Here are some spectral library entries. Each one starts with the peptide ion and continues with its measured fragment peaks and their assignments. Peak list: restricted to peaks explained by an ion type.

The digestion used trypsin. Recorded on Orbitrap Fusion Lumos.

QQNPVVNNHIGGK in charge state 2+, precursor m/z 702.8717
* 101.0707;8 a1
* 110.0706;10 H immonium
* 129.1016;7 y1-H2O
* 147.1126;7 y1
* 239.1137;25 b2-H2O
* 240.0967;33 b2-NH3
* 257.1243;22 b2
* 261.1553;31 y3
* 353.1551;23 b3-H2O
* 354.1395;31 b3-NH3
* 366.1521;8 internal-NNH
* 371.1676;11 b3
* 374.2395;14 y4
* 465.2199;7 internal-VNNH
* 507.2527;11 b9-H2O 2+
* 511.2998;14 y5
* 625.3415;11 y6
* 661.3409;11 internal-PVVNNH
* 739.3845;42 y7
* 838.4534;46 y8
* 937.5295;6 y9
* 1017.5566;11 y10-NH3
* 1034.5699;100 y10
* 1148.6207;17 y11
Estimated probability: 99%

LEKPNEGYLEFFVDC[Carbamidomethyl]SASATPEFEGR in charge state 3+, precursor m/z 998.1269
* 120.0806;46 F immonium
* 136.0755;10 Y immonium
* 175.1186;7 y1
* 212.1030;7 internal-PN
* 227.1025;7 internal-PE
* 232.1403;20 y2
* 243.1334;10 b2
* 267.1490;10 internal-FF-CO
* 277.1165;8 internal-EF
* 295.1427;9 internal-FF
* 341.1442;10 internal-PNE
* 508.2509;26 y4
* 561.2293;10 internal-PNEGY
* 637.2936;11 y5
* 674.3143;11 internal-PNEGYL
* 717.3196;11 y6-NH3
* 734.3455;100 y6
* 818.3681;7 y7-NH3
* 835.3926;47 y7
* 888.4168;7 y8-H2O
* 906.4303;46 y8
* 931.4489;26 b8
* 993.4620;76 y9
* 1064.4996;43 y10
* 1151.5302;39 y11
* 1173.5740;21 b10
* 1311.5612;26 y12
* 1320.6458;15 b11
* 1426.5815;14 y13
Estimated probability: 99%